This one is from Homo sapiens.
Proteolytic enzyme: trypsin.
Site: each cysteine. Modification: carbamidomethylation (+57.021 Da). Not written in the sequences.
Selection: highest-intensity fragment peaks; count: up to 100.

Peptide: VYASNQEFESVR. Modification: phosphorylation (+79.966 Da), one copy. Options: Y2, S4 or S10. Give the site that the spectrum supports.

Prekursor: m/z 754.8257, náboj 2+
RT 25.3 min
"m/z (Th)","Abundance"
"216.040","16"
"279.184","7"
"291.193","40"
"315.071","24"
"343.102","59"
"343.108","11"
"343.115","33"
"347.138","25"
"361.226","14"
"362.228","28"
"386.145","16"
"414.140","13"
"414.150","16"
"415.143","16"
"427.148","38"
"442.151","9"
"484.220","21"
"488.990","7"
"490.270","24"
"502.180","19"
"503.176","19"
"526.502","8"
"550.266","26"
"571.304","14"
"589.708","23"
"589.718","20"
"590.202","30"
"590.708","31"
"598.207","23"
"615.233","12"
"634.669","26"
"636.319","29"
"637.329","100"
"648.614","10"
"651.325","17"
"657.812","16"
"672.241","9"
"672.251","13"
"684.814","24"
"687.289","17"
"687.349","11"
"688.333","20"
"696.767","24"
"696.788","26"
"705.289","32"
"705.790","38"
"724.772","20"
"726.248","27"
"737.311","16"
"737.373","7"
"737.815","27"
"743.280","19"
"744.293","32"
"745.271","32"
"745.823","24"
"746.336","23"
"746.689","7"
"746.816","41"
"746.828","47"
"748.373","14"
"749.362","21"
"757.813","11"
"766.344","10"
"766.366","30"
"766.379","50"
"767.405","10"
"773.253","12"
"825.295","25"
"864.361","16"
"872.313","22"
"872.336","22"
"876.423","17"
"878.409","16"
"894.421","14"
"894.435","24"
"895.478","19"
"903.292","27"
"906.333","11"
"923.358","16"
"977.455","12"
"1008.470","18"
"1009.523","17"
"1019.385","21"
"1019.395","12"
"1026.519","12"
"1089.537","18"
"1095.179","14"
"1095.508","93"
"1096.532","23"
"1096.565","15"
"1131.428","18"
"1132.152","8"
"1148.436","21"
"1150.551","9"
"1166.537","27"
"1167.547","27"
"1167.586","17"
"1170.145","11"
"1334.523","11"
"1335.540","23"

Y2 carries the modification: VY[+79.9663]ASNQEFESVR. Take b3 at 414.140, y9 at 1095.508 and y10 at 1166.537: this evidence fits Y2 and not S4. Looking at y5 at 637.329, y6 at 766.379 and y9 at 1095.508, the match is with Y2, not with S10.

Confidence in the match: 99%
Peak assignments:
  637.329 y5
  1095.508 y9
  766.379 y6
  705.790 y11(2+) isotope
  705.289 y11(2+)
  1167.547 y10 isotope
  726.248 b6-17
  1166.537 y10
  490.270 y4
  745.823 p-18(2+)
  894.435 y7
  696.767 y11-17(2+)
  872.313 b7
  1148.436 b9
  1019.385 b8
  743.280 b6
  1008.470 y8
  876.423 y7-18
  386.145 a3
  748.373 y6-18
  361.226 y3
  414.140 b3
  343.108 b2
  1334.523 b11